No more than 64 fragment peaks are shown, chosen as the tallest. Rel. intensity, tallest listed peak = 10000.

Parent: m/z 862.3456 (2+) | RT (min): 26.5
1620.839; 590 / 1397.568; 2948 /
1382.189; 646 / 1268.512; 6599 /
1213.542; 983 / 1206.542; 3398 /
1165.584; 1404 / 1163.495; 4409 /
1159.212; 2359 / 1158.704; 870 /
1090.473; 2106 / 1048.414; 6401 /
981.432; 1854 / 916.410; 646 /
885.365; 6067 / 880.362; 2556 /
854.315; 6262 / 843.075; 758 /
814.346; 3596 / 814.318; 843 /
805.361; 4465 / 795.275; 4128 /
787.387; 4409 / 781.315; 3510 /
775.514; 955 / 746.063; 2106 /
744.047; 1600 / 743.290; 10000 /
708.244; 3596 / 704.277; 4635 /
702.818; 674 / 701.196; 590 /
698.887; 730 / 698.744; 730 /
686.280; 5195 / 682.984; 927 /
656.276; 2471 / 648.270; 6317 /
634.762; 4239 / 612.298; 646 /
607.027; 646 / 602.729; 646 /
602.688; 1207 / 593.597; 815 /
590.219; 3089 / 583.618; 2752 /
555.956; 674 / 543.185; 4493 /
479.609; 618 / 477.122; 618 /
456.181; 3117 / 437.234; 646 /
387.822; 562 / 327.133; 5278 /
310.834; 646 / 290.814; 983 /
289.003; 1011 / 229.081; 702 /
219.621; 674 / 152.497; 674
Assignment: YYEGYYAAGPGY(ph)GGR
Assignment confidence: fairly confident, 90%
PTMs: phosphorylation on Y12
Monoisotopic mass: 1722.6716 Da
Precursor error: +3.0 ppm
Matched intensity: 31%
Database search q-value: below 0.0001
Source protein: Lipoma-preferred partner (LPP, Q93052)
Location: 296-310
Species: Homo sapiens
Precursor neutral mass: 1722.677 Da
Order not shown by the fragments: G4-Y5, G9-R15
Fragment assignments: {"327.133": "b(2)", "456.181": "b(3)", "634.762": "y(12)^2", "743.290": "y(7)", "814.318": "y(8)", "885.365": "y(9)", "1048.414": "y(10)", "1268.512": "y(12)", "1397.568": "y(13)"}

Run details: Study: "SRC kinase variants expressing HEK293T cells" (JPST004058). The sample was taken from Homo sapiens. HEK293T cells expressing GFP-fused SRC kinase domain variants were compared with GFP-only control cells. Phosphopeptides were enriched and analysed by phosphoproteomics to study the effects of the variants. The digestion used trypsin.